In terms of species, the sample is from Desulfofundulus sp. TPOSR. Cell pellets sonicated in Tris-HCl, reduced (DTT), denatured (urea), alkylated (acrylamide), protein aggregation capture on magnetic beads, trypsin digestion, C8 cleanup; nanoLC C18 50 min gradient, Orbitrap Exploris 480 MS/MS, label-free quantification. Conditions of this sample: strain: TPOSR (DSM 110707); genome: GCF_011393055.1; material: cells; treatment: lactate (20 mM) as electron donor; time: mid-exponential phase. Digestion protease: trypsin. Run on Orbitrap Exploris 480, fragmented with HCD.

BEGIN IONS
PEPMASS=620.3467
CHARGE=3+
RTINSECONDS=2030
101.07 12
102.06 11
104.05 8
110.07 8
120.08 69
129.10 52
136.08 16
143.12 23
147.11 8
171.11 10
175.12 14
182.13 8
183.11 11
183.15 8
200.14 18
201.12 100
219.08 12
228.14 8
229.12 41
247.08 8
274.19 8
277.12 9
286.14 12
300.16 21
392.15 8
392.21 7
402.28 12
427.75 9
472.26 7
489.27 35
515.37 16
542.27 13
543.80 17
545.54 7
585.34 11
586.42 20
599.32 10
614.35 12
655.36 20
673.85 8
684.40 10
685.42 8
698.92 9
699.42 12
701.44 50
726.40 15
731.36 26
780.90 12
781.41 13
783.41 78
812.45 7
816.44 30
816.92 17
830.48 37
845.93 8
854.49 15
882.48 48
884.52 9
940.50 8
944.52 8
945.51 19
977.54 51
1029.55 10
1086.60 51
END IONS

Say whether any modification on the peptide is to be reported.
None to report.

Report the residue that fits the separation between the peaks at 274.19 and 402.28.
Difference 128.09, in line with lysine (K) (residue mass 128.09).

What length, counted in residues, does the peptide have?
Its length is 17 residues.

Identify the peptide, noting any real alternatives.
AARNELAGVFEDALKVR
Estimated confidence: firm, 99%
Next best: none

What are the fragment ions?
102.06 E immonium | 120.08 F immonium | 175.12 y1 | 228.14 int. AGV | 274.19 y2 | 277.12 int. FE | 300.16 int. DAL | 392.15 int. FED | 392.21 b8(2+) | 402.28 y3 | 489.27 y8(2+) | 515.37 y4 | 542.27 b5 | 614.35 precursor-18(3+) | 655.36 b6 | 684.40 y6-17 | 701.44 y6 | 726.40 b7 | 783.41 b8 | 812.45 y7-18 | 830.48 y7 | 854.49 a9 | 882.48 b9 | 977.54 y8 | 1029.55 b10